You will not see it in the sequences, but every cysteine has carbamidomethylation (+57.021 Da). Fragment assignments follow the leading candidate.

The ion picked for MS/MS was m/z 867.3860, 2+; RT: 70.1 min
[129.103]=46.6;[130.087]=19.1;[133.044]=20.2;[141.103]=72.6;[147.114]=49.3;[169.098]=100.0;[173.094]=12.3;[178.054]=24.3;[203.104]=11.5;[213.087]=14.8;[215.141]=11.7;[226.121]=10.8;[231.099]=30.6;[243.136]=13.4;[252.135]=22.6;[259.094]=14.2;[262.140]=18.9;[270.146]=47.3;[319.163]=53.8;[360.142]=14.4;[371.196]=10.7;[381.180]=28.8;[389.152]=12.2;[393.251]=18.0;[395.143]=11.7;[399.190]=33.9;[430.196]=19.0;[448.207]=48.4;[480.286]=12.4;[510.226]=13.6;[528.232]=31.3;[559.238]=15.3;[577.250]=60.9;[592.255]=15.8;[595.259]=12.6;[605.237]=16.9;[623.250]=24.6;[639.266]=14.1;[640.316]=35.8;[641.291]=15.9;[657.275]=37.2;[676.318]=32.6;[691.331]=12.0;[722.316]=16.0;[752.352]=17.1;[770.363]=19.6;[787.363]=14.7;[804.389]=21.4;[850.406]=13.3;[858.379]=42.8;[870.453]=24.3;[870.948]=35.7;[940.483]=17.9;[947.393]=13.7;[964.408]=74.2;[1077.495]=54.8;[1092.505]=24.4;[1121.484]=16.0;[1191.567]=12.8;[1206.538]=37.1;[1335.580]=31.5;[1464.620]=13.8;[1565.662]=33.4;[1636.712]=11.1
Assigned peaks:
147.11  y1 +K
262.14  y2 +D
319.16  y3 +G
448.21  y4 +E
577.25  y5 +E
676.32  y6 +V
964.41  y8 +CQ
1077.50  y9 +L
1206.54  y10 +E
1335.58  y11 +E
1464.62  y12 +E
1565.66  y13 +T
1636.71  y14 +A
169.10  b2 +PA
270.15  b3 +T
399.19  b4 +E
528.23  b5 +E
657.28  b6 +E
770.36  b7 +L
129.10  y1-H2O
130.09  y1-NH3
430.20  y4-H2O
559.24  y5-H2O
595.26  y10-NH3++
252.14  b3-H2O
381.18  b4-H2O
510.23  b5-H2O
639.27  b6-H2O
752.35  b7-H2O
141.10  a2
371.20  a4
858.38  p-H2O++
173.09  internal-AT
203.10  internal-TE-CO
213.09  internal-TE-H2O
215.14  internal-EL-CO
231.10  internal-TE
243.14  internal-EL
259.09  internal-EE
360.14  internal-TEE
133.04  C(cam) immonium
Top candidate: PATEEELCQVEEGDK - very high, 99%
Mods: only the fixed ones; Elemental formula: C70H112N18O31S; Calculated mass: 1732.7462 Da; Precursor mass error: +6.5 ppm; Intensity explained: 75%; Species: Homo sapiens; Residues whose order the peaks leave open: C8-Q9

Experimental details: Taxon: Homo sapiens. Experimental condition: method: Q Exactive, LC-MS/MS. Fragmentation type: HCD.